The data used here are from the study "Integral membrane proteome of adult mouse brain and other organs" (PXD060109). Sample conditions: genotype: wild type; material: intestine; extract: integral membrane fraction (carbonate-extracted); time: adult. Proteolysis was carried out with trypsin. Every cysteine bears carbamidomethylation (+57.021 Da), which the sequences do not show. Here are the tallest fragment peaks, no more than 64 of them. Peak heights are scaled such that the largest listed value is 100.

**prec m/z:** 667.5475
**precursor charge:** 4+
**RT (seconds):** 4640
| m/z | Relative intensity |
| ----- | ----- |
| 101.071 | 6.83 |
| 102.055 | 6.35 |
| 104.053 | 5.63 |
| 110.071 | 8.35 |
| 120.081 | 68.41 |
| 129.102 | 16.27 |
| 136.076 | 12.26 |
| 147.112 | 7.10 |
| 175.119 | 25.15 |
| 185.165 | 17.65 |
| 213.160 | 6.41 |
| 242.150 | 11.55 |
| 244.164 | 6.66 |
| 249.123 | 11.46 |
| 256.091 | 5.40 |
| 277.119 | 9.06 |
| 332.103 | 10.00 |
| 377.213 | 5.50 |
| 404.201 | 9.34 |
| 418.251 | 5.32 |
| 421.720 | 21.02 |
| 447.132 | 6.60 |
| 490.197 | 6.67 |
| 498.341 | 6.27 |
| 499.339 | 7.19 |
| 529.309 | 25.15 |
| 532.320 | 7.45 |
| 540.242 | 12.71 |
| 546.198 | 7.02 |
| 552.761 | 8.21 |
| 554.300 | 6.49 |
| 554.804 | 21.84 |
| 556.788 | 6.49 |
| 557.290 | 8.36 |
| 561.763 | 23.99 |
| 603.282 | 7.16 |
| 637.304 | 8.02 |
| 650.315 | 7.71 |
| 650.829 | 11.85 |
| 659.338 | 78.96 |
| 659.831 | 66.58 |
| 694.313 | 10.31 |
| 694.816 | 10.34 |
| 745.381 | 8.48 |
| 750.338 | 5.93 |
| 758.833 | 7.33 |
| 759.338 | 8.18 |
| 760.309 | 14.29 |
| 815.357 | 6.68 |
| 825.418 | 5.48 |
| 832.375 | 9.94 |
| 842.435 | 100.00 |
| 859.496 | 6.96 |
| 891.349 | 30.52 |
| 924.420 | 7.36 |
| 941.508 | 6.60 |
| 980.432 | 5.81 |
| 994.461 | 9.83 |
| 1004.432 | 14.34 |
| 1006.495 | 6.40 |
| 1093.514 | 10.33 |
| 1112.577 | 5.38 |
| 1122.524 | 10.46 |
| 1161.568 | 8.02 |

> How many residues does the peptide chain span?
It contains 23 residues.

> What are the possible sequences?
DSAQKDDMIFEDCGNVPSEPKER 99%

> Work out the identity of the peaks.
ion	m/z
y7	842.44
imm F	120.08
b8	891.35
y1	175.12
y4	529.31
y7 2+	421.72
b9	1004.43
b7	760.31
internal FE-CO	249.12
y12 2+ 13C	694.82
y12 2+	694.31
internal CGN	332.10
y14 2+	832.38
internal FE	277.12
y6	745.38
y10 2+ 13C	557.29
y13 2+ 13C	759.34
y13 2+	758.83
imm Q	101.07
internal KDDM	490.20
internal DCGN	447.13
y8	941.51
y10 2+	556.79
imm E	102.06
imm M	104.05
y7-NH3	825.42
b3-H2O	256.09
y10	1112.58

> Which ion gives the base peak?
Ion y7 is the peak at m/z 842.435: the last 7 residues (PSEPKER), charge 1+.